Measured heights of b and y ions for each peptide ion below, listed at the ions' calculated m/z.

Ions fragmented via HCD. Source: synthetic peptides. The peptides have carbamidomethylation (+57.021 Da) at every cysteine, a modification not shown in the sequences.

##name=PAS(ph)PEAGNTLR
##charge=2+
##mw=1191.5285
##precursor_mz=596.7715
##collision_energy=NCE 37
m/z (Th)               Relative intensity [%] label
169.097                29                     b_2
175.119                24                     y_1
288.203                6                      y_2
336.096                32                     b_3
389.251                5                      y_3
429.227                21                     y_8^2
503.294                7                      y_4
560.315                42                     y_5
562.191                3                      b_5
631.352                100                    y_6
760.395                51                     y_7
857.448                96                     y_8
1024.446               1                      y_9
//

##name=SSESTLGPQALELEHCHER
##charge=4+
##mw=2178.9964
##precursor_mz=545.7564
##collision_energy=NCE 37
m/z (Th)               Relative intensity [%] label
175.071                30                     b_2
175.119                52                     y_1
304.114                20                     b_3
304.162                24                     y_2
369.659                53                     y_5^2
434.180                14                     y_6^2
441.220                40                     y_3
490.722                42                     y_7^2
506.909                33                     y_12^3
555.243                44                     y_8^2
601.251                78                     y_4
611.785                56                     y_9^2
647.304                99                     y_10^2
662.299                5                      b_7
711.333                23                     y_11^2
738.310                100                    y_5
759.860                19                     y_12^2
788.370                37                     y_13^2
844.912                7                      y_14^2
867.353                76                     y_6
980.437                64                     y_7
1109.479               71                     y_8
1222.563               32                     y_9
1293.600               19                     y_10
//

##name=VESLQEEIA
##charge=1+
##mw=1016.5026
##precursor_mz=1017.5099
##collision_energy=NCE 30
m/z (Th)               Relative intensity [%] label
203.139                6                      y_2
229.118                81                     b_2
316.150                100                    b_3
429.234                37                     b_4
557.293                52                     b_5
589.283                9                      y_5
686.336                48                     b_6
815.378                54                     b_7
928.462                9                      b_8
//